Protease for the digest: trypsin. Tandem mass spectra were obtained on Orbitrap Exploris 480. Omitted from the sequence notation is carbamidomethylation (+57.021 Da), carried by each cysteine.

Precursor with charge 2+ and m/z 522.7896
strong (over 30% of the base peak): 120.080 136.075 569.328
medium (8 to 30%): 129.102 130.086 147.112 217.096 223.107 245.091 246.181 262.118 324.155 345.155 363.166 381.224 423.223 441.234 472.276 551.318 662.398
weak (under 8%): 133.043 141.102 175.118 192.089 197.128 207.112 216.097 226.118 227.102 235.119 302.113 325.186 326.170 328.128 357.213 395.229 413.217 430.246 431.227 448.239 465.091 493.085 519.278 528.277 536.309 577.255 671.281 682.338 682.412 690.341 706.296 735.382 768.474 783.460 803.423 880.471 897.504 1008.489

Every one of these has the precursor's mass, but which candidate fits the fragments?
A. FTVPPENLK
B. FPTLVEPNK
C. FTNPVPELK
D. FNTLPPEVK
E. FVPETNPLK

The peptide is FNTLPPEVK (D).

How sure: high
Peak annotations: {"120.080": "immonium F", "129.102": "y1-H2O", "130.086": "y1-NH3", "147.112": "y1", "216.097": "int(NT)", "227.102": "int(PE)", "245.091": "b2-NH3", "246.181": "y2", "262.118": "b2", "324.155": "int(PPE)", "326.170": "int(PEV)", "345.155": "b3-H2O", "357.213": "y3-H2O", "363.166": "b3", "423.223": "int(PPEV)", "472.276": "y4", "551.318": "y5-H2O", "569.328": "y5", "682.412": "y6", "783.460": "y7", "897.504": "y8"}